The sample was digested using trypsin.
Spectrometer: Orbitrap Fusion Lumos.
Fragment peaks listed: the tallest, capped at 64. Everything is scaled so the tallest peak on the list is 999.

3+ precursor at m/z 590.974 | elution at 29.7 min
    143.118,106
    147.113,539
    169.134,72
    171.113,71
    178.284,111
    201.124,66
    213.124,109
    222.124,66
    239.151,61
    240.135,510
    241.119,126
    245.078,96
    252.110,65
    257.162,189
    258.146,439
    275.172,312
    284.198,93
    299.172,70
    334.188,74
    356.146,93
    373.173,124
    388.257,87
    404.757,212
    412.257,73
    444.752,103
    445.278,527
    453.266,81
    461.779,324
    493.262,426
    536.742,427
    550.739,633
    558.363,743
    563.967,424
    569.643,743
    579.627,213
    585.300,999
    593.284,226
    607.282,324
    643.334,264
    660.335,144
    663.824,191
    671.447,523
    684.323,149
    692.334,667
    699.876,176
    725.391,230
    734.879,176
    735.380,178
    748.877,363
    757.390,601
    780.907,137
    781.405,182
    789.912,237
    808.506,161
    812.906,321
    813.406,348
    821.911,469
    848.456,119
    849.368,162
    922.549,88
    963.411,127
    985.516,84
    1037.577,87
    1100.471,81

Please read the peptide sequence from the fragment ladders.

The precursor appears at m/z 590.974 with charge 3+; its neutral mass is 1769.900 Da.

y-ion ladder, read starting at the C-terminus, from H2O plus a proton (19.018):
y1 147.113: +128.095 = K
y2 275.172: +128.059 = Q
y3 388.257: +113.085 = L/I
y4 445.278: +57.021 = G
y5 558.363: +113.085 = L/I
y6 671.447: +113.084 = L/I
y7 808.506: +137.059 = H
y8 922.549: +114.043 = N
y9 1037.577: +115.028 = D
Last y ion to MH+: 733.33 = residues not identified by this step

Start at 1.007 (a proton) and follow the b series from the N-terminus:
b2 258.146: +257.139 = a gap that may be E + K, or R + T (this step gives no order)
b3 373.173: +115.027 = D
b? 849.368: +476.195 = residues not identified by this step
b? 963.411: +114.043 = N
b? 1100.471: +137.060 = H

b 373.173 plus y 1037.577 differs from the neutral mass plus two protons by 361.16 = residues not identified by this step

From these steps alone: [257.139]D[361.16]DNHLLGLQK. Leu and Ile weigh the same, so both are written L.

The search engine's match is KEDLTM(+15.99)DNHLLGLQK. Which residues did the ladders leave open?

Gap 257.139 -> KE (257.138)
Gap 361.16 -> LTM(+15.99) (361.167)
Whole peptide: calculated 1769.898 Da, measured 1769.900.

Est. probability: 0.99
Annotated peaks: 143.118 (internal LG-CO), 147.113 (y1), 171.113 (internal LG), 240.135 (b2-H2O), 241.119 (b2-NH3), 245.078 (internal ED), 252.110 (internal NH), 257.162 (y2-H2O), 258.146 (b2), 275.172 (y2), 284.198 (internal LLG), 299.172 (internal GLQ), 356.146 (b3-NH3), 373.173 (b3), 388.257 (y3), 404.757 (y7 2+), 412.257 (internal LGLQ), 445.278 (y4), 453.266 (y8-NH3 2+), 461.779 (y8 2+), 550.739 (b9 2+), 558.363 (y5), 569.643 (precursor-CH4SO 3+), 585.300 (precursor-NH3 3+), 607.282 (b10 2+), 643.334 (y11 2+), 663.824 (b11 2+), 671.447 (y6), 692.334 (b12 2+), 699.876 (y12 2+), 725.391 (y13-CH4SO 2+), 748.877 (b13 2+), 757.390 (y13 2+), 789.912 (y14-CH4SO 2+), 808.506 (y7), 812.906 (b14 2+), 813.406 (y14-NH3 2+), 821.911 (y14 2+), 849.368 (b7), 922.549 (y8), 963.411 (b8), 1037.577 (y9), 1100.471 (b9)